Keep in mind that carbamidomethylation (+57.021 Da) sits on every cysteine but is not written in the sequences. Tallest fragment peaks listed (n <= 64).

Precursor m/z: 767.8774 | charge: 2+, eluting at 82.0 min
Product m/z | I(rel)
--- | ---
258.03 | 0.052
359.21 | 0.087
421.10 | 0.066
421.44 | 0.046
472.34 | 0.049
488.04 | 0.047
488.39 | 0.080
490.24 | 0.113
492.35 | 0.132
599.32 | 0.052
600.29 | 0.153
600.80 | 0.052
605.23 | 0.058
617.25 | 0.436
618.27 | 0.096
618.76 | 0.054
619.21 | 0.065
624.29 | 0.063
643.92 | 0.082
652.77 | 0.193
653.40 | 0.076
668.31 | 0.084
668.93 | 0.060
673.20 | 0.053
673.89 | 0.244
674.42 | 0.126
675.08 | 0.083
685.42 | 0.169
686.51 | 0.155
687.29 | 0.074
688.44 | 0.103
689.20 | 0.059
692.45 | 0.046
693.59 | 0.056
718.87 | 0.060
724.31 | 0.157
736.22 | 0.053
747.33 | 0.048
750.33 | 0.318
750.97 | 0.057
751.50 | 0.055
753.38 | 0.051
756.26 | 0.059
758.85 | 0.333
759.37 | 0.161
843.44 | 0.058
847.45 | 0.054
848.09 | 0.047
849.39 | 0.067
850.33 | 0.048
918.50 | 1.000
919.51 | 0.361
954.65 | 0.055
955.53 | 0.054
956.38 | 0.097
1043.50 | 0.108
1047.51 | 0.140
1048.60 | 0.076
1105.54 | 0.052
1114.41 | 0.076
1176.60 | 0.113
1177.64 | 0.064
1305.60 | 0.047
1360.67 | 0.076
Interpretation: VMQEEPESLAFVR
Match confidence: very strong
Elemental formula: C67H107N17O22S
Calculated mass: 1533.7497 Da
Intensity explained: 53%
Bonds covered: 8 of 12
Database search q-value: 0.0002
Organism: Prymnesium parvum
Observed mass: 1533.740 Da
Stretches of unproven order: V1-M2, P6-E7, S8-L9, F11-V12
Assigned peaks: b3 = 359.21 | b4 = 488.39 | y4 = 492.35 | b5-H2O = 599.32 | b5-NH3 = 600.29 | b5 = 617.25 | b5 isotope = 618.27 | y11-H2O 2+ = 643.92 | y11 2+ = 652.77 | y6-H2O = 674.42 | y6 = 692.45 | precursor-H2O 2+ = 758.85 | b7 = 843.44 | y8 = 918.50 | y8 isotope = 919.51 | b9 = 1043.50 | y9 = 1047.51 | y9 isotope = 1048.60 | b10 = 1114.41 | y10 = 1176.60 | y10 isotope = 1177.64 | b12 = 1360.67

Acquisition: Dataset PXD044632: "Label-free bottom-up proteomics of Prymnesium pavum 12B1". The sample was sourced from Prymnesium parvum. Experimental condition: strain: 12B1; material: lyophilized cell pellet; extract: tryptic peptides (urea/SDS lysate). The peptides come from proteins digested with trypsin. Instrument: Orbitrap Fusion, CID. MS2 resolution: low (0.5 m/z tolerance).